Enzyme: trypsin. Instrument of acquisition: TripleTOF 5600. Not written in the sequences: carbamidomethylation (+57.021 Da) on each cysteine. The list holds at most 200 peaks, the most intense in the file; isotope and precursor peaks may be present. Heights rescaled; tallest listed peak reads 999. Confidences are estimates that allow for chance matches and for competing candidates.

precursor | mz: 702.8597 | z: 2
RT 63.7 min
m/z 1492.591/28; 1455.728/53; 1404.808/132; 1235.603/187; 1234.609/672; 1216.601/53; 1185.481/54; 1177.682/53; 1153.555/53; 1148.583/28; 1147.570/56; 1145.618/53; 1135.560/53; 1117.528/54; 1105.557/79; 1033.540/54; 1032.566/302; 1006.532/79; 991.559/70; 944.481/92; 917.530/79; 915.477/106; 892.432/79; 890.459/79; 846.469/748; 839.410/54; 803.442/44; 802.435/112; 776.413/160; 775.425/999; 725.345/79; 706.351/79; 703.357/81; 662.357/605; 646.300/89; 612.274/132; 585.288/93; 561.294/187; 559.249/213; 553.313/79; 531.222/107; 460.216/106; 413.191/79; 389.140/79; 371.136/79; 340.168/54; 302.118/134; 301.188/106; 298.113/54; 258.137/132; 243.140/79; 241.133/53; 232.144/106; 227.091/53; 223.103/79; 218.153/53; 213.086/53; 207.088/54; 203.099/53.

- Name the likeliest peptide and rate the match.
  AVSDWAITSLEGR, secure, 99%

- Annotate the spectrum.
  232.144 = y2, 559.249 = b5, 561.294 = y5, 612.274 = b6-H2O, 662.357 = y6, 775.425 = y7, 846.469 = y8, 1032.566 = y9, 1147.570 = y10, 1148.583 = y10 isotope, 1216.601 = y11-H2O, 1234.609 = y11, 1235.603 = y11 isotope

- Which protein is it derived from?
  BOS complex subunit NCLN (LOC110524187, A0A8C7NQ43), residues 192 to 204; it is shared, with other genes numbering 2.

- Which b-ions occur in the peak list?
  b5.

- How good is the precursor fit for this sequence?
  Since the calculated m/z is 702.8595, the error works out to +0.3 ppm.

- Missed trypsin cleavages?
  Zero missed sites.